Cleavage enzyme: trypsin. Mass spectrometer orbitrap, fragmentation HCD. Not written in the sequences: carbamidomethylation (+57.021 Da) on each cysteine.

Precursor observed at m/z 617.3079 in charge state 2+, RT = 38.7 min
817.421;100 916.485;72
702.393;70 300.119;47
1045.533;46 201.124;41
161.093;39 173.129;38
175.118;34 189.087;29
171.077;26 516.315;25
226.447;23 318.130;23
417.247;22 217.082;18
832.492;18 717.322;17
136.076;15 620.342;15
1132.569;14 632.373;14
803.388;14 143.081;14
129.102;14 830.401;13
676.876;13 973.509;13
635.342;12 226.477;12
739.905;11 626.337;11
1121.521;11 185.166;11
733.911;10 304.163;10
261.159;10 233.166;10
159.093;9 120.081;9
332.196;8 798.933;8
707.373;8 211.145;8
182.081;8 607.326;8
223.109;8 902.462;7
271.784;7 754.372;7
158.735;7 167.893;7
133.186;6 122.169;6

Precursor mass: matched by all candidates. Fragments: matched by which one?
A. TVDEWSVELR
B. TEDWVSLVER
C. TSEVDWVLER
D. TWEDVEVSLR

Best fit: C
Counting the matched b and y ions gives 5 for A, 4 for B, 11 for C and 2 for D.

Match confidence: 99%
Peak assignments: 159.09 immonium W | 161.09 a2 | 171.08 b2-H2O | 175.12 y1 | 189.09 b2 | 217.08 int. SE | 300.12 b3-H2O | 304.16 y2 | 318.13 b3 | 417.25 y3 | 516.32 y4 | 702.39 y5 | 817.42 y6 | 916.49 y7 | 1045.53 y8 | 1132.57 y9